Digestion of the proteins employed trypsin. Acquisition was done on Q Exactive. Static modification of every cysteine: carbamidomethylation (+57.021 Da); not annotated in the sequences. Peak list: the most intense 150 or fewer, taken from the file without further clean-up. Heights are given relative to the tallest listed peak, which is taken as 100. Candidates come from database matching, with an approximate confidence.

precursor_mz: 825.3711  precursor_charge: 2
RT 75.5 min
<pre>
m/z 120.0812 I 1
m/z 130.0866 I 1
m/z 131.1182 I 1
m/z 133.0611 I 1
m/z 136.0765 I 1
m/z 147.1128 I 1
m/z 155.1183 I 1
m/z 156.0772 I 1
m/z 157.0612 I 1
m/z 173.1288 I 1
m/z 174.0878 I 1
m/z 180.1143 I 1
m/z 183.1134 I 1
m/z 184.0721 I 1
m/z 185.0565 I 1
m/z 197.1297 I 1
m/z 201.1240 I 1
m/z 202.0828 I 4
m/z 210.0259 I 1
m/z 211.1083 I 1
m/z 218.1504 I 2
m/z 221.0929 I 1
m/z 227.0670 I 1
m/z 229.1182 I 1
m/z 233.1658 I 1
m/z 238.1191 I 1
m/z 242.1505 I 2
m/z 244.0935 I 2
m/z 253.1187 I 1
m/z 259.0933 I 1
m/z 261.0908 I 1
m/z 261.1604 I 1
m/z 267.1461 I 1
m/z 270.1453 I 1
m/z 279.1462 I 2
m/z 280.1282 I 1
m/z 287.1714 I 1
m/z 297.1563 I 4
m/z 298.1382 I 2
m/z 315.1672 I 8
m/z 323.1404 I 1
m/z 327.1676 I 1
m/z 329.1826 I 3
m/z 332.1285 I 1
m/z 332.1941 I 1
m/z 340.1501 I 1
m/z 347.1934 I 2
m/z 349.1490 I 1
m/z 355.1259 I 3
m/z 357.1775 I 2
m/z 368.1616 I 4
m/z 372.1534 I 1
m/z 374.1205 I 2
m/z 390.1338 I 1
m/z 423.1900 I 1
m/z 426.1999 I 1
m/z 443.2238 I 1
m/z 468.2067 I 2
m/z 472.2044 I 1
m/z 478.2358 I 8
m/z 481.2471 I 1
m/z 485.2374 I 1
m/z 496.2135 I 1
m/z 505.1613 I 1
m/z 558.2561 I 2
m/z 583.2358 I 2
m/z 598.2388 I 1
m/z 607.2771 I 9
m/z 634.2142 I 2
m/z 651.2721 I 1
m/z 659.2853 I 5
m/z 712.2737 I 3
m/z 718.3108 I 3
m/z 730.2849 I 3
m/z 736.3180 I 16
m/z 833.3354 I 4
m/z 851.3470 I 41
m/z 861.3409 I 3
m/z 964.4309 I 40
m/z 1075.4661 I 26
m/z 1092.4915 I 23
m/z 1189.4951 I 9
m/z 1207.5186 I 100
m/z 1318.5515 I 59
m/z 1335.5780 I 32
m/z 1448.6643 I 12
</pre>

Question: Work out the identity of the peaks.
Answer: 130.0866 y1-17 | 147.1128 y1 | 174.0878 a2 | 184.0721 b2-18 | 185.0565 b2-17 | 201.1240 y2-17 | 202.0828 b2 | 218.1504 y2 | 229.1182 internal LD | 242.1505 internal LQ | 244.0935 internal QD | 259.0933 internal EE | 261.0908 internal EM | 287.1714 a3 | 297.1563 b3-18 | 298.1382 b3-17 | 315.1672 b3 | 329.1826 y3-18 | 332.1285 internal MEA | 347.1934 y3 | 357.1775 internal LQD | 372.1534 internal QDQ | 374.1205 internal DEE | 390.1338 internal EEM | 426.1999 b4-17 | 443.2238 b4 | 472.2044 internal DQLD | 478.2358 y4 | 485.2374 internal LQDQ | 505.1613 internal DEEM | 558.2561 b5 | 607.2771 y5 | 659.2853 y11-18^2 | 718.3108 y6-18 | 736.3180 y6 | 833.3354 y7-18 | 851.3470 y7 | 964.4309 y8 | 1075.4661 y9-17 | 1092.4915 y9 | 1207.5186 y10 | 1318.5515 y11-17 | 1335.5780 y11 | 1448.6643 y12

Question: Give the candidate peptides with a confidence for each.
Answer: NSLQDQLDEEMEAK
Estimated confidence: confident, 99%

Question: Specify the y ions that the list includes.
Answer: y1, y2, y3, y4, y5, y6, y7, y8, y9, y10, y11 and y12.